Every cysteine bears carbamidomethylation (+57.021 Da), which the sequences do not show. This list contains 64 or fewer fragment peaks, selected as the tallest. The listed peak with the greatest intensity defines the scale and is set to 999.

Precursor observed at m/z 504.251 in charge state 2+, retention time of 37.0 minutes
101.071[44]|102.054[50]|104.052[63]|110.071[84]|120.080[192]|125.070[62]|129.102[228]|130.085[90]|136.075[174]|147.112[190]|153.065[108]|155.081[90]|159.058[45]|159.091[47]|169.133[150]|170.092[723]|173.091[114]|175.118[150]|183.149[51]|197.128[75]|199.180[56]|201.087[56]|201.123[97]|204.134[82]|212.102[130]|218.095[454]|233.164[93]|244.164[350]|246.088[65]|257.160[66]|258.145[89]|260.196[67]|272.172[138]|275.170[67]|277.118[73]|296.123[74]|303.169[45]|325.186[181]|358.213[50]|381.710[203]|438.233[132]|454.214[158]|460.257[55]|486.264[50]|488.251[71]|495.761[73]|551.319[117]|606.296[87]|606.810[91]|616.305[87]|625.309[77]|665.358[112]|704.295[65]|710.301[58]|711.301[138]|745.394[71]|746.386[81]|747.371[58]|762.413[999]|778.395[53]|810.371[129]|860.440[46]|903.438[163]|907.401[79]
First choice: NMPNLYQK - high, 99%
Bonds covered: 6 of 7 | Source protein: Stress-induced-phosphoprotein 1 (STIP1, P31948) | Location: 129-136 | Protein's organism: Homo sapiens | Neutral mass: 1006.487 Da
Fragment ions: 101.071 imm. Q; 104.052 imm. M; 129.102 y1-H2O; 130.085 y1-NH3; 136.075 imm. Y; 147.112 y1; 218.095 a2; 246.088 b2; 257.160 y2-H2O; 258.145 y2-NH3; 275.170 y2; 325.186 PNL internal; 381.710 y6++; 438.233 y3; 488.251 PNLY internal; 551.319 y4; 616.305 PNLYQ internal; 665.358 y5; 745.394 y6-NH3; 762.413 y6

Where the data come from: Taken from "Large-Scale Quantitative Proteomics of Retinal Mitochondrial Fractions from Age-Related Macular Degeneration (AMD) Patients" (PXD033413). The sample is from Homo sapiens. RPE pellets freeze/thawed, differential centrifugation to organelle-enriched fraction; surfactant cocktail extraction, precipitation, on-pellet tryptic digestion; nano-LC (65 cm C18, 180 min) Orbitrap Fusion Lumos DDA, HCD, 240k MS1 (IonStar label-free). Experimental condition: material: retinal pigment epithelium, organelle-enriched fraction; clinical group: no AMD (Minnesota Grading System stage 1). Protease used: trypsin. These spectra were measured on Orbitrap Fusion Lumos.